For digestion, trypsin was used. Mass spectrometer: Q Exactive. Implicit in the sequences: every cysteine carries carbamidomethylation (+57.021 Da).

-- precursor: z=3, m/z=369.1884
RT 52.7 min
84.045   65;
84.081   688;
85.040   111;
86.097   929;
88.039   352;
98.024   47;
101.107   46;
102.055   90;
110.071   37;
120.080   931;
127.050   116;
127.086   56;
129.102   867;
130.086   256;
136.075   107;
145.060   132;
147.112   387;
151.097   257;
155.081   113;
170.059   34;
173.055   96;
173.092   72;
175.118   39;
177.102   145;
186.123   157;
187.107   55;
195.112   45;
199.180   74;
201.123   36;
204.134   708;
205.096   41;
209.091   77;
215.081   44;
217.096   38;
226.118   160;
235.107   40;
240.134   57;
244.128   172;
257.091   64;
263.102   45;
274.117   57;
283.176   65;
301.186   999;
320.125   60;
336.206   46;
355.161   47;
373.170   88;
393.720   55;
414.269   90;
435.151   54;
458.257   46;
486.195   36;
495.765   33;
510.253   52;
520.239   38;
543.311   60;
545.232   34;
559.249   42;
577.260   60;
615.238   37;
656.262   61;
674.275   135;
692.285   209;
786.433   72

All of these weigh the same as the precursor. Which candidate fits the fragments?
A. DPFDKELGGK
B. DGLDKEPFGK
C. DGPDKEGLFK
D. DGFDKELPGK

Answer: D
Matches among the b and y ions: 3 for A, 4 for B, 4 for C and 14 for D.

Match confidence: 99%
Matched peaks: 301.186 = y3, 120.080 = imm(F), 86.097 = imm(L/I), 129.102 = y1-H2O, 204.134 = y2, 84.081 = imm(K-NH3), 147.112 = y1, 88.039 = a1, 151.097 = y3^2, 130.086 = y1-NH3, 692.285 = b6, 244.128 = internal DK, 186.123 = y2-H2O, 177.102 = internal GF-CO, 674.275 = b6-H2O, 145.060 = a2, 155.081 = internal PG, 173.055 = b2, 414.269 = y4, 102.055 = imm(E), 373.170 = internal DKE, 786.433 = y7, 84.045 = imm(E-H2O), 283.176 = y3-H2O, 543.311 = y5, 320.125 = b3, 127.086 = internal PG-CO, 187.107 = y2-NH3, 393.720 = y7^2, 435.151 = b4, 355.161 = internal DKE-H2O, 101.107 = imm(K), 336.206 = y6^2, 263.102 = internal FD, 205.096 = internal GF, 235.107 = internal FD-CO, 520.239 = internal FDKE, 545.232 = b5-H2O, 495.765 = y9^2